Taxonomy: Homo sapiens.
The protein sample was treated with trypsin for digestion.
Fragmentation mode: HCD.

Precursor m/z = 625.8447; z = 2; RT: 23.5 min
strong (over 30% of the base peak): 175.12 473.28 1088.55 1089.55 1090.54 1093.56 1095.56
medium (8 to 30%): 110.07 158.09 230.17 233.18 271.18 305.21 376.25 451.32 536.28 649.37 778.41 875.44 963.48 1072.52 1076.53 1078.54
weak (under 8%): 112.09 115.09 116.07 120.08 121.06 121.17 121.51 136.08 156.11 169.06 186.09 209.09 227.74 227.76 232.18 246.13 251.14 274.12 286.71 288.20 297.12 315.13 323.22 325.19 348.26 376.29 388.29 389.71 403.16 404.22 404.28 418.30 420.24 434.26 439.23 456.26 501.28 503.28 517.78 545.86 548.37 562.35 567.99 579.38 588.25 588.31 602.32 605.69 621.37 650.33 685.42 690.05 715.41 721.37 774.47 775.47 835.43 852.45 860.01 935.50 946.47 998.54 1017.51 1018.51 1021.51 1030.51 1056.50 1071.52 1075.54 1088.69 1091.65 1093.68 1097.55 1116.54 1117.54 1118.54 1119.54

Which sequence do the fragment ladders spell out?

For the precursor at m/z 625.8447 in charge state 2+, the neutral mass is 1249.675 Da.

y ions in order from the C-terminus, measured from water plus a proton (19.018):
y1 175.12: +156.10 = R
y2 288.20: +113.08 = L/I
y4 473.28: +185.08 = a mass that would fit A + N, or G + Q
y5 602.32: +129.04 = E
y6 715.41: +113.09 = L/I
y7 875.44: +160.03 = C(+57.02)
The last y ion falls 375.24 short of MH+, which corresponds to A with the terminal +304.21

Stepping through the b ions from the N-terminus, beginning from a proton (1.007):
b1 376.25: +375.24 = A with the terminal +304.21
b2 536.28: +160.03 = C(+57.02)
b3 649.37: +113.09 = L/I
b4 778.41: +129.04 = E
b5 835.43: +57.02 = G
b6 963.48: +128.05 = Q
The gap from the last b ion to the whole peptide (MH+, less water) is 269.19, which corresponds to a mass that would fit L/I + R

The matched peptide is (tmtpro)-AC(cam)IEGQLR, calculated mass 1249.677 Da. These steps cannot tell L from I.

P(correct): 0.99
Annotated peaks: y(1) +R 175.12, y(2) +L 288.20, y(4) +GQ 473.28, y(5) +E 602.32, y(6) +I 715.41, y(7) +C(cam) 875.44, b(1) +(tmtpro)-A 376.25, b(2) +C(cam) 536.28, b(3) +I 649.37, b(4) +E 778.41, b(5) +G 835.43, b(6) +Q 963.48, y(1)-NH3 158.09, y(2)-NH3 271.18, y(4)-NH3 456.26, a(1) 348.26, a(3) 621.37, a(6) 935.50, internal EGQ-H2O 297.12, internal EGQ 315.13, internal C(cam)IE 403.16, imm. R-NH3 112.09, intact tag 305.21